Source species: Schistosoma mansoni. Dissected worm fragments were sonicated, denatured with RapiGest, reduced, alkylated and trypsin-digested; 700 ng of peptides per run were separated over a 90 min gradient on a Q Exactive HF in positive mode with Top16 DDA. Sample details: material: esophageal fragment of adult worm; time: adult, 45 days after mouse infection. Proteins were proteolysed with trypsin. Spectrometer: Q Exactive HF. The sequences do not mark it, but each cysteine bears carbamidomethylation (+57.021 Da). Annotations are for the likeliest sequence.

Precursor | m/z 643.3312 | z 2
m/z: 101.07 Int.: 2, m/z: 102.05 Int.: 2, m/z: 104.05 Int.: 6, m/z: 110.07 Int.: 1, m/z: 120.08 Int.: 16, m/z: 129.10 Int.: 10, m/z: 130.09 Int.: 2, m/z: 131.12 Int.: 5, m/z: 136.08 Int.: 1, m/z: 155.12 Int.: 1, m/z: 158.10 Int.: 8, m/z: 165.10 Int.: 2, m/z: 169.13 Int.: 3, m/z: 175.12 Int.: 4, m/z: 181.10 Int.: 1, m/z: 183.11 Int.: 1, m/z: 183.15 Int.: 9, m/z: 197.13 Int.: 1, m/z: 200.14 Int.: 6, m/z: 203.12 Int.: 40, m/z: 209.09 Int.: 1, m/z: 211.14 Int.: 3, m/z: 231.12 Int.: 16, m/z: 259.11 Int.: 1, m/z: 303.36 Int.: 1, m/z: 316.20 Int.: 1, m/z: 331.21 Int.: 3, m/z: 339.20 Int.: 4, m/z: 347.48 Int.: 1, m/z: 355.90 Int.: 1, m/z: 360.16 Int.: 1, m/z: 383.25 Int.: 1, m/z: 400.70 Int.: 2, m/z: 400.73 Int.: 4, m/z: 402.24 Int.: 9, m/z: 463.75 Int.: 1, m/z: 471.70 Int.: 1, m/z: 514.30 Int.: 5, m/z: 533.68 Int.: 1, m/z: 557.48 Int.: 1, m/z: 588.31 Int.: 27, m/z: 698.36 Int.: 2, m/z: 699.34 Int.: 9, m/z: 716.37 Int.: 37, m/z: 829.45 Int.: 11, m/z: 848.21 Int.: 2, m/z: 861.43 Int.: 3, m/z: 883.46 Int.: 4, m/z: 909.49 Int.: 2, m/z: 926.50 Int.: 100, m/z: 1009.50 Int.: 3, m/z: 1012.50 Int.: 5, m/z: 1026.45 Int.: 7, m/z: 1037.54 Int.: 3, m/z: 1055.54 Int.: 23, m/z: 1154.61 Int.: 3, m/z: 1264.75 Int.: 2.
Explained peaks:
y1+	175.12
y3+	331.21
y4+	402.24
y6+	588.31
y7+	716.37
y8+	829.45
y9+	926.50
y9++	463.75
y10+	1055.54
y11+	1154.61
b2+	231.12
b3+	360.16
b6+	698.36
y7-NH3+	699.34
y10-H2O+	1037.54
a2+	203.12
internal PI-CO	183.15
internal PI	211.14
internal PIQ	339.20
immonium Q	101.07
immonium E	102.05
immonium M	104.05
Match: MVEPIQGEAGVR
Assignment confidence: 99%
Could also be: n/a
Elemental formula: C54H92N16O18S; Monoisotopic mass: 1284.6496 Da; Observed mass: 1284.648 Da; Termini: one end was not made by the enzyme; Residues the ladder does not order: G7-E8, G10-V11